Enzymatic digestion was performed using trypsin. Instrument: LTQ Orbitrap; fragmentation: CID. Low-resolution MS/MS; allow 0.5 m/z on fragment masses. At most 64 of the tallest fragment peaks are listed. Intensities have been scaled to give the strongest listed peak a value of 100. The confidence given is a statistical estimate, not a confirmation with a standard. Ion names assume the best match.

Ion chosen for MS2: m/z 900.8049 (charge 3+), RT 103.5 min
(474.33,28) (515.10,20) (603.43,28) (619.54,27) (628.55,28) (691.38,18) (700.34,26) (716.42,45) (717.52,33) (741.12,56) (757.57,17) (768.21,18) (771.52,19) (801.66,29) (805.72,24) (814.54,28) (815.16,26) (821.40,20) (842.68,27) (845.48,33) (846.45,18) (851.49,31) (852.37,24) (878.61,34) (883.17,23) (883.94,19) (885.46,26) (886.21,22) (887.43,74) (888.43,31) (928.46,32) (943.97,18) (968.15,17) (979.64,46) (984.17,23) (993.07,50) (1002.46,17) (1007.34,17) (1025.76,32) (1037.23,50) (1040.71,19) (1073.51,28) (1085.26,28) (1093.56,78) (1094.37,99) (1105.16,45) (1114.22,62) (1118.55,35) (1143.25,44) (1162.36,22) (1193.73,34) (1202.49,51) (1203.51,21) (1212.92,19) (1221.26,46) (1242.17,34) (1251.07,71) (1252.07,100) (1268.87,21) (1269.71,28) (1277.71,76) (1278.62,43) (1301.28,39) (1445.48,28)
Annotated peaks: 474.33 y(4) | 515.10 b(5) | 603.43 y(5) | 628.55 b(12)(2+) | 691.38 b(14)-18(2+) | 700.34 b(14)(2+) | 716.42 y(6) | 801.66 y(14)(2+) | 814.54 b(16)(2+) | 845.48 y(7) | 846.45 y(7) M+1 | 887.43 y(16)(2+) | 928.46 b(18)(2+) | 979.64 y(18)(2+) | 984.17 b(19)-18(2+) | 993.07 b(19)(2+) | 1037.23 y(19)(2+) | 1040.71 b(20)-18(2+) | 1073.51 y(9) | 1093.56 y(20)(2+) | 1114.22 b(21)(2+) | 1143.25 y(21)(2+) | 1193.73 y(22)(2+) | 1202.49 y(10) | 1203.51 y(10) M+1 | 1221.26 b(23)(2+) | 1251.07 y(23)(2+) | 1277.71 b(24)(2+)
Plausible peptides:
  AQDTVLDLAATRGSVEDLELEDVLK	0.99
Modified residues: none
Elemental formula: C115H194N30O44
Precursor error: +2.4 ppm
Intensity explained: 50%
Measured neutral mass: 2699.393 Da
Order not fixed by the main ion series: A1-Q2, L8-A9, A10-T11, G13-S14, D17-L18, D22-V23